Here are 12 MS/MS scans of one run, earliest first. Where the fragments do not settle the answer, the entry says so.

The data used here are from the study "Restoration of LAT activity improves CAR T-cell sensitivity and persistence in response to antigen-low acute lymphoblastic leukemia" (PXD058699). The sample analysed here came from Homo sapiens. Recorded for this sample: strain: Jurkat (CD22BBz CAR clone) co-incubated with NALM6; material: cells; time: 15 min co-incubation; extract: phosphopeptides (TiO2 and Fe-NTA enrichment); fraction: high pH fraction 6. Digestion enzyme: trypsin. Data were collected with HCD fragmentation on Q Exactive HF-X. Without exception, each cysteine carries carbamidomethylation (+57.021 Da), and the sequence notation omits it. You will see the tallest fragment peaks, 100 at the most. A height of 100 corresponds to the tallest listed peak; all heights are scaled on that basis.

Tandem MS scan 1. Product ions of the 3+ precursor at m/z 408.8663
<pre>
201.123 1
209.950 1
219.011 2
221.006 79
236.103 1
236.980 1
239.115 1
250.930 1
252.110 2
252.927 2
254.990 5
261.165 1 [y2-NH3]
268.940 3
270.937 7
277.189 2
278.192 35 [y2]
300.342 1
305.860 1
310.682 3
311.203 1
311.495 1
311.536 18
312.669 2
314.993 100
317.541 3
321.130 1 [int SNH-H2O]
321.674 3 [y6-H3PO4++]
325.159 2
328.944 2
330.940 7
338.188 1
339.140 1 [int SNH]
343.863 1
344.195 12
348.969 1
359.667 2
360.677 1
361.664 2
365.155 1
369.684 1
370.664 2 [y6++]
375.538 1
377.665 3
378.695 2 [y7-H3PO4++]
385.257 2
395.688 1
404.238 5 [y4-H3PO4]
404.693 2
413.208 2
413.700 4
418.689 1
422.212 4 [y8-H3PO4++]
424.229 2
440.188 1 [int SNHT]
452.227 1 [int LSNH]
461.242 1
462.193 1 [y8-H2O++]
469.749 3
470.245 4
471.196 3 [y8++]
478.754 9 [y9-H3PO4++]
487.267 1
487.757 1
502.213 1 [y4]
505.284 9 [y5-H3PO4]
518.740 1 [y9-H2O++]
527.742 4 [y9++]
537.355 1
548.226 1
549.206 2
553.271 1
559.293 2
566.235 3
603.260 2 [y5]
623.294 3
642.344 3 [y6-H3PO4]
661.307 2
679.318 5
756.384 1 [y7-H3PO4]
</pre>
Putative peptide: GLLSNHTGS[Phospho]PR[Label:13C(6)]
Match probability: 99%
Modified residues: phosphorylation on S9 and a heavy SILAC label on R11
Theoretical neutral mass: 1223.5755 Da
Error: +1.3 ppm
Protein's organism: Homo sapiens

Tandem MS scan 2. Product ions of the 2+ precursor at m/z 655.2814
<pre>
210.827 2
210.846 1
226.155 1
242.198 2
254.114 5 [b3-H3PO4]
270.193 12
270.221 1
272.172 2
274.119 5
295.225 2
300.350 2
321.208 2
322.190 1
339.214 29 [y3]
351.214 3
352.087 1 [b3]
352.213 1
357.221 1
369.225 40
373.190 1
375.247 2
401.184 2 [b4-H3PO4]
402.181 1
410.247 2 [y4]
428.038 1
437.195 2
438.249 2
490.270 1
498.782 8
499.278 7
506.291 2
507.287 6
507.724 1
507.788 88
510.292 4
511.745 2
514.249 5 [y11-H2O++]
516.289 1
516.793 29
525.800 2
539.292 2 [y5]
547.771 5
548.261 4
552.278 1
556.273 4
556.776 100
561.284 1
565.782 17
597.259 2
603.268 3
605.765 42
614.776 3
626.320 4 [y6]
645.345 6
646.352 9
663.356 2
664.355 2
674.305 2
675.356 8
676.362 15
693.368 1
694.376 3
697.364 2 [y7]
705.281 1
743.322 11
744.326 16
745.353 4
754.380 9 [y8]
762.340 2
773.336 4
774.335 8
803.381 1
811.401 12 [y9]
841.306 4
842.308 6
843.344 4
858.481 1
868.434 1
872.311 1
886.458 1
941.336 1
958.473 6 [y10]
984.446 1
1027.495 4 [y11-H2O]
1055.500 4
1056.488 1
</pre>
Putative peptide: S[Phospho]PSFGGASEASAR[Label:13C(6)]
Match probability: 50%
Other contenders: SPS[Phospho]FGGASEASAR[Label:13C(6)] (prob. 40%)
These differ only in where the modification sits.
Protein's organism: Homo sapiens

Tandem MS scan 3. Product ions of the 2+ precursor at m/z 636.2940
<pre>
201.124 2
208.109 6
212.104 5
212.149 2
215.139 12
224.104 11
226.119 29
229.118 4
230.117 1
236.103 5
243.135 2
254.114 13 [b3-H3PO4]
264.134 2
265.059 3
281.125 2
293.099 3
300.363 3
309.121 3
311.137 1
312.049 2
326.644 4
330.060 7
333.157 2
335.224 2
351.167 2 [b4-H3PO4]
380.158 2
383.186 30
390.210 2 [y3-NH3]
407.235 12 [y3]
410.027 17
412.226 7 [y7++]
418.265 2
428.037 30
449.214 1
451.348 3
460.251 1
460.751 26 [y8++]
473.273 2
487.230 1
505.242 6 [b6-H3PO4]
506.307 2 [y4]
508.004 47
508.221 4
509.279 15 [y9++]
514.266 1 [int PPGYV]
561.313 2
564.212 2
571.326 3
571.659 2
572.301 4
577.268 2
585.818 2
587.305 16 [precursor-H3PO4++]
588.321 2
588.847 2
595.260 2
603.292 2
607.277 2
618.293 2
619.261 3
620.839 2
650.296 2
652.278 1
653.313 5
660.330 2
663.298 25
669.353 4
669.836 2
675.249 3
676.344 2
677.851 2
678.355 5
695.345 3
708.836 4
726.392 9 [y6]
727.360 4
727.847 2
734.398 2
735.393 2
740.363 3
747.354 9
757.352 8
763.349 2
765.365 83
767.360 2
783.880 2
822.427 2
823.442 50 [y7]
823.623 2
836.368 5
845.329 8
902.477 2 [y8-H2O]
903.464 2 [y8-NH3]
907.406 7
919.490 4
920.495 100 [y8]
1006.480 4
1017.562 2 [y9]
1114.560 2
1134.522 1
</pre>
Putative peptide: SS[Phospho]PPPGYVPER[Label:13C(6)]
Match probability: 60%
Other contenders: S[Phospho]SPPPGYVPER[Label:13C(6)] (prob. 35%)
These differ only in where the modification sits.
Protein's organism: Homo sapiens

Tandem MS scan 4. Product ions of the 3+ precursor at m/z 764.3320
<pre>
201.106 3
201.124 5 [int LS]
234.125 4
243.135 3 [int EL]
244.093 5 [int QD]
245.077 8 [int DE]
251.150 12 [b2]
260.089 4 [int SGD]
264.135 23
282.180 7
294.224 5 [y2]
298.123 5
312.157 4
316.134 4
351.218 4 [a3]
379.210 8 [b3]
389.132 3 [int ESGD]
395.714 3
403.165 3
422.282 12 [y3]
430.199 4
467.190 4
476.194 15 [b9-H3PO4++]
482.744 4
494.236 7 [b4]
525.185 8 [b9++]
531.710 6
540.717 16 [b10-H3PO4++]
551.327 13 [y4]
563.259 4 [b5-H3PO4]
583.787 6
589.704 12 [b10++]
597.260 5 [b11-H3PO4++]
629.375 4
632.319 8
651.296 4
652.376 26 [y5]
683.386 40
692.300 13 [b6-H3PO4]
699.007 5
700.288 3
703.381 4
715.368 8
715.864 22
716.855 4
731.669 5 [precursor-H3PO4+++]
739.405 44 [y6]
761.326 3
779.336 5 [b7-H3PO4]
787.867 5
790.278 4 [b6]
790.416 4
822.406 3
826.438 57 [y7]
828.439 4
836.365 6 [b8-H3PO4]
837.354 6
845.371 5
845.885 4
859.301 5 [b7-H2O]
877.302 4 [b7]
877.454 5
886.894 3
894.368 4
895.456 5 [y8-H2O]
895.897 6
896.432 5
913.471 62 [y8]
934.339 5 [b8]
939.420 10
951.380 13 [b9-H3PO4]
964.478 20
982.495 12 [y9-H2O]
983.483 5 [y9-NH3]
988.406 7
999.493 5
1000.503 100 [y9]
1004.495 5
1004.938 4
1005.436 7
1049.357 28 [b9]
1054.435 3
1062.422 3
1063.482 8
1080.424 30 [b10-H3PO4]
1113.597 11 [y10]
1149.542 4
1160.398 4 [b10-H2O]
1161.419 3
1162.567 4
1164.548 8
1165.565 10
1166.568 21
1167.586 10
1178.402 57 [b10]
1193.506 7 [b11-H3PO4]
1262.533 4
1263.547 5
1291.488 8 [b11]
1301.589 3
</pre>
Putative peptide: IHQDS[Phospho]ESGDELSSSSTEQIR[Label:13C(6)]
Match probability: 98%
Modified residues: phosphorylation on S5 and a heavy SILAC label on R20
Theoretical neutral mass: 2289.9694 Da
Error: +2.1 ppm
Protein's organism: Homo sapiens

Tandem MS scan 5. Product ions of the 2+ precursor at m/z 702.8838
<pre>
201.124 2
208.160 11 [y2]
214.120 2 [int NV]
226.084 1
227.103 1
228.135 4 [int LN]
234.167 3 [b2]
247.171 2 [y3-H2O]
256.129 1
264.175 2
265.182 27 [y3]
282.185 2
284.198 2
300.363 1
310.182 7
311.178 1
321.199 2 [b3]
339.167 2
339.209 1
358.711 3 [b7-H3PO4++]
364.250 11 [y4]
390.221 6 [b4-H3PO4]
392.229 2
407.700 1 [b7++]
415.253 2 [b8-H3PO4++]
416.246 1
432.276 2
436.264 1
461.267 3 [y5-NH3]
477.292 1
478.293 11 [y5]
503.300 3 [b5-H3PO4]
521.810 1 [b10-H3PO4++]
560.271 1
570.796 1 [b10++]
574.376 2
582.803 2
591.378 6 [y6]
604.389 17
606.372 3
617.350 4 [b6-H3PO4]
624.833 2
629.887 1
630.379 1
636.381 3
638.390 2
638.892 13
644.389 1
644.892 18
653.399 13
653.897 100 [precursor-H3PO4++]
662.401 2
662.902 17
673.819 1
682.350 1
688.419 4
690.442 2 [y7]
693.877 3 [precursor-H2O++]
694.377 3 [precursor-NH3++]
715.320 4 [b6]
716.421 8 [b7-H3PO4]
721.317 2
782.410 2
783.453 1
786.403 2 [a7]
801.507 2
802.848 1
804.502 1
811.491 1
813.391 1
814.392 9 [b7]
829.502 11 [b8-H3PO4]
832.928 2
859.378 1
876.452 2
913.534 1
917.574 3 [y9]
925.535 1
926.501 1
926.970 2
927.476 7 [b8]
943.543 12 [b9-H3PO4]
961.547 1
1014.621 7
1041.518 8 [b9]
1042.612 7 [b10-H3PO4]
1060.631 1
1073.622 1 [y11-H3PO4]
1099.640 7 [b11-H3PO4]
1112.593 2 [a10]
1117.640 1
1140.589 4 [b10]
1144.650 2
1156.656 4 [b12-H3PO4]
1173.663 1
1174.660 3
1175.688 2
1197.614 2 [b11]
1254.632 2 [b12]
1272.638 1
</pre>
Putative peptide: R[Label:13C(6)]ASS[Phospho]LNVLNVGGK[Label:2H(4)]
Match probability: 95%
Other contenders: R[Label:13C(6)]AS[Phospho]SLNVLNVGGK[Label:2H(4)] (prob. 5%)
These differ only in where the modification sits.
Modified residues: a heavy SILAC label on R1, phosphorylation on S4 and a SILAC label on K13
Theoretical neutral mass: 1403.7531 Da
Error: -0.0 ppm

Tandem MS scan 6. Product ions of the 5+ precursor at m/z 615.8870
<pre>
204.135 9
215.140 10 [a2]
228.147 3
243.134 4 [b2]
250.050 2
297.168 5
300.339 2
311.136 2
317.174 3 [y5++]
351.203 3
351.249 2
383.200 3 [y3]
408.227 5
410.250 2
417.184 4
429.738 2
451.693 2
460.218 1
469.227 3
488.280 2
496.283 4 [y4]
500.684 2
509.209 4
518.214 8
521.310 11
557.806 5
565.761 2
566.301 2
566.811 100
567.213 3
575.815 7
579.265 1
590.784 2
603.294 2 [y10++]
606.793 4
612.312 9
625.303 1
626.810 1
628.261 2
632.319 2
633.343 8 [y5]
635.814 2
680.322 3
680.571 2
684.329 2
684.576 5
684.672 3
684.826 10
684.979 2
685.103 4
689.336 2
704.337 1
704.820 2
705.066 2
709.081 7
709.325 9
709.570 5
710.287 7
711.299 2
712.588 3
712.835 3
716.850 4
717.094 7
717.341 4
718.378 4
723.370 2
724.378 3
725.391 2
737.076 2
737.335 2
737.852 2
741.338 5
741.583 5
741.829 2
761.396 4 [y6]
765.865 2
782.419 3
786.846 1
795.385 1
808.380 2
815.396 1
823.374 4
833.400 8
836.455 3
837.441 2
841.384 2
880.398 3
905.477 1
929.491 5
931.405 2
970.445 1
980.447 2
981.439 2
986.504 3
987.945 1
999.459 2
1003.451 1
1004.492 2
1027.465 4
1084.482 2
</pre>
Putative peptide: LES[Phospho]YR[Label:13C(6)]PDTDLSR[Label:13C(6)]EDTGCNLQHISDR[Label:13C(6)]
Match probability: 20%
Other contenders: LESY[Phospho]R[Label:13C(6)]PDTDLSR[Label:13C(6)]EDTGCNLQHISDR[Label:13C(6)] (prob. 20%); LESYR[Label:13C(6)]PDTDLSR[Label:13C(6)]EDT[Phospho]GCNLQHISDR[Label:13C(6)] (prob. 10%); LESYR[Label:13C(6)]PDT[Phospho]DLSR[Label:13C(6)]EDTGCNLQHISDR[Label:13C(6)] (prob. 10%)
These differ only in where the modification sits.

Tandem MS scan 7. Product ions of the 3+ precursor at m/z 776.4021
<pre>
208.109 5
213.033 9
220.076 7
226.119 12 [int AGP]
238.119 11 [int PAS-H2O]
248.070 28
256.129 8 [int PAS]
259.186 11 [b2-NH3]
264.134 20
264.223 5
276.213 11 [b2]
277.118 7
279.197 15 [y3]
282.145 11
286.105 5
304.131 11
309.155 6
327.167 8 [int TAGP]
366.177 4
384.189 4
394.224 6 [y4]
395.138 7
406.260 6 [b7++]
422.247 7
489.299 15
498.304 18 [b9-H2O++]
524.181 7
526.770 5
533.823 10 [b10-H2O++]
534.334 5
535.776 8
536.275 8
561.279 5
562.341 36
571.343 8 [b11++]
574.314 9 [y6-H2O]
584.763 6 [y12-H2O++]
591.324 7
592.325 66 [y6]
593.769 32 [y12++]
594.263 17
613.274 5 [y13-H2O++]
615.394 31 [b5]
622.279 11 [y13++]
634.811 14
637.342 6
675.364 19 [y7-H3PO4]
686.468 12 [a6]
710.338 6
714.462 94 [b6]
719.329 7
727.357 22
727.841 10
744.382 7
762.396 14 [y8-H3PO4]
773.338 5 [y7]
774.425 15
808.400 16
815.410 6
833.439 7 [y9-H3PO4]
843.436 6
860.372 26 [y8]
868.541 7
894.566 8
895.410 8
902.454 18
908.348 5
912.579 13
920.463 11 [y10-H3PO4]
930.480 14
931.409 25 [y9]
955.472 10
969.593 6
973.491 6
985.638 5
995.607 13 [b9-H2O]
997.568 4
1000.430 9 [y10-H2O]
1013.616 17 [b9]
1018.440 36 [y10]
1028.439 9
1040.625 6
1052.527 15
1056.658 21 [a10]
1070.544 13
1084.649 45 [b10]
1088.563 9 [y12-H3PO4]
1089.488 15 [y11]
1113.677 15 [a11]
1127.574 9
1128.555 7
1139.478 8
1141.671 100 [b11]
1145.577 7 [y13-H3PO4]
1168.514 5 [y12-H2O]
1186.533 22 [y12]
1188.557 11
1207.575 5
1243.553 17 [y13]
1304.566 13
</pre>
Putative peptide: IR[Label:13C(6)]PLEVPTTAGPASAST[Phospho]PTDGAK[Label:2H(4)]
Match probability: 95%
Modified residues: a heavy SILAC label on R2, phosphorylation on T17 and a SILAC label on K23
Theoretical neutral mass: 2326.1815 Da
Error: +1.3 ppm
Protein's organism: Homo sapiens

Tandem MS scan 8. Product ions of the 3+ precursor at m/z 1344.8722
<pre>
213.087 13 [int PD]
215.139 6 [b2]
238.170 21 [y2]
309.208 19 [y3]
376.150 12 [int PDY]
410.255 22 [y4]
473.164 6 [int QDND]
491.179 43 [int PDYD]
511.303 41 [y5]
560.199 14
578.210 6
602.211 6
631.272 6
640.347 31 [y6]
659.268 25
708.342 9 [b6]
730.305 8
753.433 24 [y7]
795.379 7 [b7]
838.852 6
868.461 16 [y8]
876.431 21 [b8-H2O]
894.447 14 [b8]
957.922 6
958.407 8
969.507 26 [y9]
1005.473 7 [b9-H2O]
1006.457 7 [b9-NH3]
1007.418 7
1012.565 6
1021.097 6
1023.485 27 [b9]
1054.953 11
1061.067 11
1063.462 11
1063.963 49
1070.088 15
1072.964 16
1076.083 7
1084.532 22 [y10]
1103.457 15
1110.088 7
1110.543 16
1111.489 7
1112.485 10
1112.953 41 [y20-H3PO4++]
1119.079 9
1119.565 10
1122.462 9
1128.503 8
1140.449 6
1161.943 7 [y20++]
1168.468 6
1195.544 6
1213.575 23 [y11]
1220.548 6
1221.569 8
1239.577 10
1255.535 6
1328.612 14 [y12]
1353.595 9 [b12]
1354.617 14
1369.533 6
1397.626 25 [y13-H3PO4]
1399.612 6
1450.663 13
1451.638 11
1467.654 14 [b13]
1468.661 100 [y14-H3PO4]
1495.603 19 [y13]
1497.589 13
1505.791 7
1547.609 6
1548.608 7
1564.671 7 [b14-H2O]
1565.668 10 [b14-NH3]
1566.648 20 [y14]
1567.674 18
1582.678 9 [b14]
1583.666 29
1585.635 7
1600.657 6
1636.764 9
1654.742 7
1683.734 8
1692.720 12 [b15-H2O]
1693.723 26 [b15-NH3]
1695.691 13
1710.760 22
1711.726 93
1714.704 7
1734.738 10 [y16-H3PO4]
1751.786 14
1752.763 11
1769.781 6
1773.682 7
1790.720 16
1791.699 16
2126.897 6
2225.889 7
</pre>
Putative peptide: TINNQHSVESQDNDQPDYDS[Phospho]VAS[Phospho]DEDTDLETTASK[Label:2H(4)]
Match probability: 70%
Other contenders: TINNQHSVESQDNDQPDY[Phospho]DSVAS[Phospho]DEDTDLETTASK[Label:2H(4)] (prob. 30%)
These differ only in where the modification sits.
Protein's organism: Homo sapiens

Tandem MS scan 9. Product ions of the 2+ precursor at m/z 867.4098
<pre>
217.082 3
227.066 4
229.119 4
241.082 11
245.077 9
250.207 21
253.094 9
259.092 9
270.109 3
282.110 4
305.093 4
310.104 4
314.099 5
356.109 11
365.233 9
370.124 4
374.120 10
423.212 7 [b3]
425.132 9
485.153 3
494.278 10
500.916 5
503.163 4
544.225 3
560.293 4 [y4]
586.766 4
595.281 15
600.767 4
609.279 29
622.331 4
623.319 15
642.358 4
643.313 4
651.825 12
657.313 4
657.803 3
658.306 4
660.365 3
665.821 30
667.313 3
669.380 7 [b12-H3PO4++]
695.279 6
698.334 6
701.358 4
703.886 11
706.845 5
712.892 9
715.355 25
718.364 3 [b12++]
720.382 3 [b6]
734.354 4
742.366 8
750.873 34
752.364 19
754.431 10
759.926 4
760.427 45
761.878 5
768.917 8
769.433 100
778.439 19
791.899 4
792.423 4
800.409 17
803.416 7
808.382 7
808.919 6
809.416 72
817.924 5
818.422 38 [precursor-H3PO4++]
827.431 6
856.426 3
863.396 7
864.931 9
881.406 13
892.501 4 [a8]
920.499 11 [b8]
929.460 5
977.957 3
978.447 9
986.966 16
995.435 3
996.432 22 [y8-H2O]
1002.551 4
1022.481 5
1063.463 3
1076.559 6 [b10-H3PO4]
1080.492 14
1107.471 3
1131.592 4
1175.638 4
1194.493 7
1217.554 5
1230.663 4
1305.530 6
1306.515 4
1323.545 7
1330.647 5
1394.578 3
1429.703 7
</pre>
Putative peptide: MR[Label:13C(6)]EPLSSIS[Phospho]SVR[Label:13C(6)]S[Phospho]I
Match probability: 30%
Other contenders: MR[Label:13C(6)]EPLSSISS[Phospho]VR[Label:13C(6)]S[Phospho]I (prob. 25%); MR[Label:13C(6)]EPLSS[Phospho]ISSVR[Label:13C(6)]S[Phospho]I (prob. 10%)
These differ only in where the modification sits.

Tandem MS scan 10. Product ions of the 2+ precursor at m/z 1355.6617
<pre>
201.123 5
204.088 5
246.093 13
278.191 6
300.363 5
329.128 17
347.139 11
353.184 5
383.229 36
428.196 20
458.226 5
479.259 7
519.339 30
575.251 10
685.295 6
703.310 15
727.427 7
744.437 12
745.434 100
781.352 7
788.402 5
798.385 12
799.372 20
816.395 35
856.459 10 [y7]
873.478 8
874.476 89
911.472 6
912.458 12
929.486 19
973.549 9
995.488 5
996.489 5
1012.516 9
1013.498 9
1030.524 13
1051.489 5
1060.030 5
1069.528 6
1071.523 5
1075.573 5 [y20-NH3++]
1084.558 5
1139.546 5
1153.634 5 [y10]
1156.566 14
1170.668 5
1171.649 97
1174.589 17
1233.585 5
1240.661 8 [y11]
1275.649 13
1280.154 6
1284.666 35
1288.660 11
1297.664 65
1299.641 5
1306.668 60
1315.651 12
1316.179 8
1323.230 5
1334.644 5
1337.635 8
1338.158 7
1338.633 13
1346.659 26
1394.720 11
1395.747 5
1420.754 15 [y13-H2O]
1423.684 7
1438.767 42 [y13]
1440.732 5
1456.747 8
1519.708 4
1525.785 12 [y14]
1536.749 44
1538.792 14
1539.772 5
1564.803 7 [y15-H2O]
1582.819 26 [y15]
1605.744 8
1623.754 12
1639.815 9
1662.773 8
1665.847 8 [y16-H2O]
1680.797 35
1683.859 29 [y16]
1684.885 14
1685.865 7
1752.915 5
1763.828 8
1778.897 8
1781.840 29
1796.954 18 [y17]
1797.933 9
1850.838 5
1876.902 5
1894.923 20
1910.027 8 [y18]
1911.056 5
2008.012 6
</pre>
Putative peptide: NM[Oxidation]T[Phospho]VEQLLTGSPTSPTVEPEKPTR via the M+2 peak
Match probability: 80%

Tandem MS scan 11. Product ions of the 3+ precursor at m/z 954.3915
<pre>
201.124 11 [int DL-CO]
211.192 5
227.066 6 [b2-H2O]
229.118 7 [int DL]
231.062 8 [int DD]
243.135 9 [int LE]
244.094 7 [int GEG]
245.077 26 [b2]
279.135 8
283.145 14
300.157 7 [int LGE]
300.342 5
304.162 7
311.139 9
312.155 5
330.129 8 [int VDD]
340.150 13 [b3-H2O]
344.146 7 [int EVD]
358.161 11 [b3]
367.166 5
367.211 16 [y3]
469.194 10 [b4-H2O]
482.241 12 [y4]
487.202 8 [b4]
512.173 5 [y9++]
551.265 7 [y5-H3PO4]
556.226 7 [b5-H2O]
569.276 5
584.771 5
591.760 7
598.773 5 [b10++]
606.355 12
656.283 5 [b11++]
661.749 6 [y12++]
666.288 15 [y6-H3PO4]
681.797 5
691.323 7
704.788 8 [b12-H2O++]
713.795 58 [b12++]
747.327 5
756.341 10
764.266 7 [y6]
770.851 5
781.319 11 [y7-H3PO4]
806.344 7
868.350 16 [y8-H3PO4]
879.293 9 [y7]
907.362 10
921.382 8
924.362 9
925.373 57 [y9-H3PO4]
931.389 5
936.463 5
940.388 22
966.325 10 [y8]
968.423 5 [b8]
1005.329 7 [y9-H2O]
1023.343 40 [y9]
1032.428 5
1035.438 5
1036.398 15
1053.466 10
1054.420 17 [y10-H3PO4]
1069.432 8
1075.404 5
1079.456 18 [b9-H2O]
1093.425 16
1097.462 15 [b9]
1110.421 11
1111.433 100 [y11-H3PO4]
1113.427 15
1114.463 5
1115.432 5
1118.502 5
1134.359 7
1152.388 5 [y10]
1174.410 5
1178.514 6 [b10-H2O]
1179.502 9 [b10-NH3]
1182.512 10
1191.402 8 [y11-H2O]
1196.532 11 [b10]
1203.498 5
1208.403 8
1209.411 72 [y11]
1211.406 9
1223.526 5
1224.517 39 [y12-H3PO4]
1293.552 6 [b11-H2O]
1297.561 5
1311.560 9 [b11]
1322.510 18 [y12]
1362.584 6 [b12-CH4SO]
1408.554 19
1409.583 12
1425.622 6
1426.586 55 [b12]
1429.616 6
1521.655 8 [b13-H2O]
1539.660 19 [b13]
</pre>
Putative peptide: EDLESM[Oxidation]DK[Label:2H(4)]EVDDILGEGSDDS[Phospho]DSEK[Label:2H(4)]
Match probability: 98%
Modified residues: oxidation on M6, a SILAC label on K8, phosphorylation on S21 and a SILAC label on K25
Theoretical neutral mass: 2860.1456 Da
Error: +2.5 ppm
Protein's organism: Homo sapiens

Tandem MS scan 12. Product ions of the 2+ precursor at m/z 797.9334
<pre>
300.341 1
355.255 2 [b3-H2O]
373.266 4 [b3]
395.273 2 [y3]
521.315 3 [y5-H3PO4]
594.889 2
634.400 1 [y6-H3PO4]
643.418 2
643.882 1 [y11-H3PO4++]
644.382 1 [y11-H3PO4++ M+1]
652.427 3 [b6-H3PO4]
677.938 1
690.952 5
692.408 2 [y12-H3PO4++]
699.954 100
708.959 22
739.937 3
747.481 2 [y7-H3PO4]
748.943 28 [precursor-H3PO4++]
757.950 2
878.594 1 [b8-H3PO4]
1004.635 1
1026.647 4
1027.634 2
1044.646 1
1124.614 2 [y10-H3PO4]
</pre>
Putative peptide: IPR[Label:13C(6)]PLS[Phospho]LIGS[Phospho]TLR[Label:13C(6)]
Match probability: 90%
Other contenders: IPR[Label:13C(6)]PLS[Phospho]LIGST[Phospho]LR[Label:13C(6)] (prob. 5%)
These differ only in where the modification sits.
Modified residues: a heavy SILAC label on R3, phosphorylation on S6, phosphorylation on S10 and a heavy SILAC label on R13
Theoretical neutral mass: 1593.8448 Da
Error: +4.7 ppm
Protein's organism: Homo sapiens